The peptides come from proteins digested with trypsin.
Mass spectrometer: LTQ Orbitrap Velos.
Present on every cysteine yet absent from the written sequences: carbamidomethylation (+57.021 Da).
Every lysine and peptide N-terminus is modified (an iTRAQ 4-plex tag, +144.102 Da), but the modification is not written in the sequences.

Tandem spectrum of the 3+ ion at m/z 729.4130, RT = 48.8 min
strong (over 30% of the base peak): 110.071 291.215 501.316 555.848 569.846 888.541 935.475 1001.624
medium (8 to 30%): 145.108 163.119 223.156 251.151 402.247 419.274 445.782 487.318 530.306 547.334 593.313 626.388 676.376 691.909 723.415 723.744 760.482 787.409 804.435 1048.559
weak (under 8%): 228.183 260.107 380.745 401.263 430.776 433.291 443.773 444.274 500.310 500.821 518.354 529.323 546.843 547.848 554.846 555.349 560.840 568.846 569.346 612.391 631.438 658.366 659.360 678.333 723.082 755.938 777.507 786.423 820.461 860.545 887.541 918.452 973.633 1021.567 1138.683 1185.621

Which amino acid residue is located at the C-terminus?
Lysine, symbol K.

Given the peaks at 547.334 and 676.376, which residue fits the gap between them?
With a residue mass of 129.043, glutamate (E) matches the gap of 129.042.

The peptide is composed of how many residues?
14 residues in total.

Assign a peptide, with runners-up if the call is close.
TKLEQLHIMQEQQK
P(correct): 0.99
Other candidates: none in contention

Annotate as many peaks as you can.
110.071 [H immonium], 145.108 [tag ion], 223.156 [internal LH-CO], 251.151 [internal LH], 260.107 [internal MQ], 291.215 [y1], 380.745 [b4++], 401.263 [y2-H2O], 402.247 [y2-NH3], 419.274 [y2], 501.316 [b6++], 518.354 [b2], 529.323 [y3-H2O], 530.306 [y3-NH3], 547.334 [y3], 560.840 [b7-H2O++], 569.846 [b7++], 593.313 [y8++], 626.388 [b8++], 631.438 [b3], 658.366 [y4-H2O], 659.360 [y4-H2O iso1], 676.376 [y4], 691.909 [b9++], 723.415 [p-H2O+++], 723.744 [p-NH3+++], 755.938 [b10++], 760.482 [b4], 786.423 [y5-H2O], 787.409 [y5-NH3], 804.435 [y5], 820.461 [b11++], 860.545 [a5], 888.541 [b5], 918.452 [y6-NH3], 935.475 [y6], 973.633 [a6], 1001.624 [b6], 1048.559 [y7], 1138.683 [b7], 1185.621 [y8]

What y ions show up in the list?
y1, y2, y3, y4, y5, y6, y7 and y8.

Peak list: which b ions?
b2, b3, b4, b5, b6, b7, b8, b9, b10 and b11.